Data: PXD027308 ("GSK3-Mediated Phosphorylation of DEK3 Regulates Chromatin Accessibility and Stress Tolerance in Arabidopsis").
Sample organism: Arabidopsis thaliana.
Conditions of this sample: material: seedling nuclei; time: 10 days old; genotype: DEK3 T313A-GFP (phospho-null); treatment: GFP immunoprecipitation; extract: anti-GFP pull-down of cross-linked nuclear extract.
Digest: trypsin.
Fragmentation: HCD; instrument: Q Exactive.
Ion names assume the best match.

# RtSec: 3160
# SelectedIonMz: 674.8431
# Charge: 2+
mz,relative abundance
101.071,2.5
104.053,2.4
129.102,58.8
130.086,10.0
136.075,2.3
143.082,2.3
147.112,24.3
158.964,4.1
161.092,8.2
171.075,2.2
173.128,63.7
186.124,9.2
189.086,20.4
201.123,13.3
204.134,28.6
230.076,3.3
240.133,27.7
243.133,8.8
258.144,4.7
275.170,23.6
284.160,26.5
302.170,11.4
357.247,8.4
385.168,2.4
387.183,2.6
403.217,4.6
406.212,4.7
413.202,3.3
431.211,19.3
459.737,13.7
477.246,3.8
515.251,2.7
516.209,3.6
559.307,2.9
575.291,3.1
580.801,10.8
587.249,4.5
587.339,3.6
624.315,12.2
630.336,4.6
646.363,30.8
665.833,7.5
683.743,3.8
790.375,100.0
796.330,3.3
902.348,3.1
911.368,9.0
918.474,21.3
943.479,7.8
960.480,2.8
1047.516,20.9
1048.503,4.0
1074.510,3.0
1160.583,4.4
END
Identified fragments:
y1 +K: 147.112
y2 +G: 204.134
y3 +A: 275.170
y4 +M: 406.212
y5 +A: 477.246
y8 +PSE: 790.375
y9 +K: 918.474
y9 2+: 459.737
y10 +E: 1047.516
y11 +L: 1160.583
y11 2+: 580.801
y12 2+ +S: 624.315
b2 +TS: 189.086
b3 +L: 302.170
b4 +E: 431.211
b5 +K: 559.307
b9: 943.479
b10 +M: 1074.510
y1-H2O: 129.102
y1-NH3: 130.086
y2-H2O: 186.124
y3-NH3: 258.144
y10-H2O 2+: 515.251
b2-H2O: 171.075
b3-H2O: 284.160
b4-H2O: 413.202
a2: 161.092
a4: 403.217
precursor-H2O 2+: 665.833
internal SL-CO: 173.128
internal SL: 201.123
internal LE: 243.133
internal PSEA: 385.168
internal PSEAM: 516.209
internal PSEAMA: 587.249
imm M: 104.053
Assignment: TSLEKPSEAMAGK (confidence 99%)
Mods: none; Monoisotopic mass: 1347.6704 Da; Precursor mass error: +0.9 ppm; Explained intensity: 82%; Bond coverage: 10 of 12; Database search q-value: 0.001; Neutral mass: 1347.672 Da; Specificity: one end was not made by the enzyme; Order taken from the database: P6-E8